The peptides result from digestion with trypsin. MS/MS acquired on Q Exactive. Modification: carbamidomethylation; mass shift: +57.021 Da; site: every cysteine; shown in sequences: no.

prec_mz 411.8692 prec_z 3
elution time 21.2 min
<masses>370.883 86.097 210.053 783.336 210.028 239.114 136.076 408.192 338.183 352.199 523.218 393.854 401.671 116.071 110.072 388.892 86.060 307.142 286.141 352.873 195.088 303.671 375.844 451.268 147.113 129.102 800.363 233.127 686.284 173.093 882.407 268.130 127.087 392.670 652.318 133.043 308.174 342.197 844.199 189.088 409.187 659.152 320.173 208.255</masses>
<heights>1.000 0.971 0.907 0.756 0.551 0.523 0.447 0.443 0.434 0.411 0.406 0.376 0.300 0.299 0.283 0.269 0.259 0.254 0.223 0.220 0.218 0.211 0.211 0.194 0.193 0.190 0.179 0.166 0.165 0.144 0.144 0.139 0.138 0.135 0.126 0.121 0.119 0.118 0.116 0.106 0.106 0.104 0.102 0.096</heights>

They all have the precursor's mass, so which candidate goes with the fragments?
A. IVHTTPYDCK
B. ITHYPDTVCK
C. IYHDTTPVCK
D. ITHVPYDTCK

Selected: D, ITHVPYDTCK.

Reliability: 99%
Fragment matches: 86.097 -> immonium L/I; 110.072 -> immonium H; 129.102 -> y1-H2O; 133.043 -> immonium C(cam); 136.076 -> immonium Y; 147.113 -> y1; 307.142 -> y2; 320.173 -> int THV-H2O; 338.183 -> int THV; 352.199 -> b3; 408.192 -> y3; 451.268 -> b4; 523.218 -> y4; 686.284 -> y5; 783.336 -> y6; 882.407 -> y7